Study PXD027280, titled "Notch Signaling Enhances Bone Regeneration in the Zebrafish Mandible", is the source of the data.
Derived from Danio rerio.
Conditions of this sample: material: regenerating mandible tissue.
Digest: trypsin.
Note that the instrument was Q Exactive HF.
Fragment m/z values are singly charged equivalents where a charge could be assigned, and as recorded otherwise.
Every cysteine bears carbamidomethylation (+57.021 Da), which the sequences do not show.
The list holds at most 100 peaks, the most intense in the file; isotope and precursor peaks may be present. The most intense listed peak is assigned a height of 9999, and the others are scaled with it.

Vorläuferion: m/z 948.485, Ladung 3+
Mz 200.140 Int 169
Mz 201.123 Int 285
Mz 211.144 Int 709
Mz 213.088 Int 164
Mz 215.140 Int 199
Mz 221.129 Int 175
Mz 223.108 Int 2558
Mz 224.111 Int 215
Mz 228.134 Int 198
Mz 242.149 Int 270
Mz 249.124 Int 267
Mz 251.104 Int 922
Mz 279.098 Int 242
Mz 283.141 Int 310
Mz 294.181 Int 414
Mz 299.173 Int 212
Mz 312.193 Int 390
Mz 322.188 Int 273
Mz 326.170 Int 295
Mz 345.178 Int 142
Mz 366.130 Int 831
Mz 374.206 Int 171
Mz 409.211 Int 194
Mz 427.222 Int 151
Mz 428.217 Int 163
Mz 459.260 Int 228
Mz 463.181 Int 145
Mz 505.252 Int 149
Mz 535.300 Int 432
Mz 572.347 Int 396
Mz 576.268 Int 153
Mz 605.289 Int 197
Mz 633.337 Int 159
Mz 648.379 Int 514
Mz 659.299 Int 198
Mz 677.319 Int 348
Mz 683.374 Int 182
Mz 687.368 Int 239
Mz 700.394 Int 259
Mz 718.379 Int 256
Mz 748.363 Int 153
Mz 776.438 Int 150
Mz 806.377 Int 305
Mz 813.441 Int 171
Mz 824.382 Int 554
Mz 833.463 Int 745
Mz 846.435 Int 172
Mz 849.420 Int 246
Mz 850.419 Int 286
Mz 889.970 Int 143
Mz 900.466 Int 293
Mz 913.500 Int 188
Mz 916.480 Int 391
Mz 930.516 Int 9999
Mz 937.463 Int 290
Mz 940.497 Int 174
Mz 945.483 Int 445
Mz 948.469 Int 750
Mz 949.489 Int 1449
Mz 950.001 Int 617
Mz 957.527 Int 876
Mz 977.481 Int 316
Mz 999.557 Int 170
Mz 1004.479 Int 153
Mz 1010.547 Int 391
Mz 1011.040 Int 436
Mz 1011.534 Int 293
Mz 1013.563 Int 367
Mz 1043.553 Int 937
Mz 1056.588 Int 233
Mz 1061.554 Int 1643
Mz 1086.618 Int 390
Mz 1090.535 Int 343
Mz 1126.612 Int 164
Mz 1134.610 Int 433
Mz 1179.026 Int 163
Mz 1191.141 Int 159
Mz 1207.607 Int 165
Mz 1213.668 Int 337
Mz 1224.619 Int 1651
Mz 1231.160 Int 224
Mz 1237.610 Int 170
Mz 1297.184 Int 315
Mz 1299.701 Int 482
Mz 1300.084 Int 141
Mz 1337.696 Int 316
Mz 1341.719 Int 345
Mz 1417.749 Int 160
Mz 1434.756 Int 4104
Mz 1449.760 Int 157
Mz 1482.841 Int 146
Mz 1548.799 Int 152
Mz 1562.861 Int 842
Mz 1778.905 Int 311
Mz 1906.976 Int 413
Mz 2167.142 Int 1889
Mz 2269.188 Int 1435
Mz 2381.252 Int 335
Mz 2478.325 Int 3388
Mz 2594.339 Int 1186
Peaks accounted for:
322.188,y2
535.300,y4
648.379,y5
776.438,y6
833.463,y7
930.516,y8
1061.554,y9
1224.619,y10
1337.696,y11
1434.756,y12
1562.861,y13
1778.905,y15
889.970,y15²⁺
1906.976,y16
1010.547,y17²⁺
2167.142,y18
1134.610,y19²⁺
2381.252,y20
1191.141,y20²⁺
2478.325,y21
1297.184,y22²⁺
251.104,b2
366.130,b3
463.181,b4
576.268,b5
677.319,b6
824.382,b7
937.463,b8
913.500,y8-NH3
1207.607,y10-NH3
1417.749,y12-NH3
945.483,y16-NH3²⁺
1231.160,y21-NH3²⁺
659.299,b6-H2O
806.377,b7-H2O
223.108,a2
211.144,internal-PL
213.088,internal-DP
215.140,internal-LT
221.129,internal-TF-CO
242.149,internal-IQ
249.124,internal-TF
279.098,internal-YD
283.141,internal-PGQ
294.181,internal-PLT-H2O
299.173,internal-GQI
312.193,internal-PLT
326.170,internal-DPL
345.178,internal-TDK
374.206,internal-PIY
427.222,internal-DPLT
459.260,internal-PLTF
505.252,internal-PIYM
572.347,internal-PLTFI
224.111,a2+i
1011.040,y17²⁺+i
1011.534,y17²⁺+2i
Rank 1: SYDPLTFIQTDKPIYMPGQIVNFR
Confidence in the match: confident
PTMs: none | Formula: C132H199N31O37S | Monoisotopic mass: 2842.4364 Da | Cleavages seen: 19 of 23 | Observed mass: 2842.433 Da | Stretches of unproven order: S1-Y2, T10-D11, V21-N22, F23-R24